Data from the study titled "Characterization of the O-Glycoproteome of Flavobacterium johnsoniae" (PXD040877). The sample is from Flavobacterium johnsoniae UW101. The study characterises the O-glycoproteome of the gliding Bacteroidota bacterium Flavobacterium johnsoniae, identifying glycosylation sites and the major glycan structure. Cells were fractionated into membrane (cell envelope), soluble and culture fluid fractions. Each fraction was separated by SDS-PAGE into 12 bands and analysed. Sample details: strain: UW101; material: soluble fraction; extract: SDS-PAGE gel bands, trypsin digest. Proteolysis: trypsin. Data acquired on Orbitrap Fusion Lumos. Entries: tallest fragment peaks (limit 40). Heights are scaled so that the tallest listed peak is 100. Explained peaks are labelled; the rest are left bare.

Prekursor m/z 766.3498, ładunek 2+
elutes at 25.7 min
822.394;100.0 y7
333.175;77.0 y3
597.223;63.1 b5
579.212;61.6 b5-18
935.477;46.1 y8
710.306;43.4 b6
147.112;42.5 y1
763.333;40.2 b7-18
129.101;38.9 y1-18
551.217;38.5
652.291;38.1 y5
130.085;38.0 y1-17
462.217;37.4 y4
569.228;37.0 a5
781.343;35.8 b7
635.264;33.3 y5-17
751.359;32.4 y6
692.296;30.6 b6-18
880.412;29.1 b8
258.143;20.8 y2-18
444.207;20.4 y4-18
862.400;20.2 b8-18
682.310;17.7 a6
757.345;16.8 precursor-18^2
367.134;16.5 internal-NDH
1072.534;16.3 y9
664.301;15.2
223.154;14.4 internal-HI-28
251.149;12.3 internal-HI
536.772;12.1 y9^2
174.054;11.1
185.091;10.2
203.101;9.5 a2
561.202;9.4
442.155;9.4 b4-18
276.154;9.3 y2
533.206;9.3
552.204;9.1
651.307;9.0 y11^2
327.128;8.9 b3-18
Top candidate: ETNDHIAVW[+3.9949]EGEK
Match confidence: 90%
Calculated mass: 1530.6951 Da
Mass error: -6.5 ppm
Matched intensity: 91%
Backbone bonds with an ion: 10 of 12
Precursor neutral mass: 1530.685 Da